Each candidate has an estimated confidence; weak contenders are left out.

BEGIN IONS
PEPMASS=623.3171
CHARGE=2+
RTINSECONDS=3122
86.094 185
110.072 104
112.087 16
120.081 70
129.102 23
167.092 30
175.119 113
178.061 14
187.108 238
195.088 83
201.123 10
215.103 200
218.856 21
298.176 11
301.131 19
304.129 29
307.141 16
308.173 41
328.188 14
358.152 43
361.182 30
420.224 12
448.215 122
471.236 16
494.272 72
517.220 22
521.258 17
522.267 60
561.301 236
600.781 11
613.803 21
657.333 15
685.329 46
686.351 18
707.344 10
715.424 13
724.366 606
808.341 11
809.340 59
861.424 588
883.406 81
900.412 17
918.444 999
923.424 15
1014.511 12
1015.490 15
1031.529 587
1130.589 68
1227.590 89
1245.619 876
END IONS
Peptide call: DVIGHYISGER - very high
Modified residues: none | Calculated monoisotopic mass: 1244.6149 Da | Matched intensity: 87% | Bond coverage: 9 of 10 | Source protein: Mitochondrial ubiquitin ligase activator of NFKB 1 (MUL1, Q969V5) | Location: 168-178 | Taxon: Homo sapiens | Residues whose order the peaks leave open: G9-E10
Labelled peaks:
m/z 175.119: y(1)+ +R
m/z 361.182: y(3)+ +GE
m/z 448.215: y(4)+ +S
m/z 561.301: y(5)+ +I
m/z 724.366: y(6)+ +Y
m/z 861.424: y(7)+ +H
m/z 918.444: y(8)+ +G
m/z 1031.529: y(9)+ +I
m/z 1130.589: y(10)+ +V
m/z 215.103: b(2)+ +DV
m/z 328.188: b(3)+ +I
m/z 522.267: b(5)+ +GH
m/z 685.329: b(6)+ +Y
m/z 707.344: y(6)-NH3+
m/z 1014.511: y(9)-NH3+
m/z 187.108: a(2)+
m/z 494.272: a(5)+
m/z 657.333: a(6)+
m/z 1245.619: precursor+
m/z 167.092: int. GH-CO
m/z 195.088: int. GH
m/z 201.123: int. IS
m/z 301.131: int. HY
m/z 308.173: int. IGH
m/z 358.152: int. GHY
m/z 471.236: int. IGHY
m/z 110.072: imm(H)
m/z 112.087: imm(R-NH3)

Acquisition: Origin (species): Homo sapiens. No protease was added before measurement. Run on orbitrap.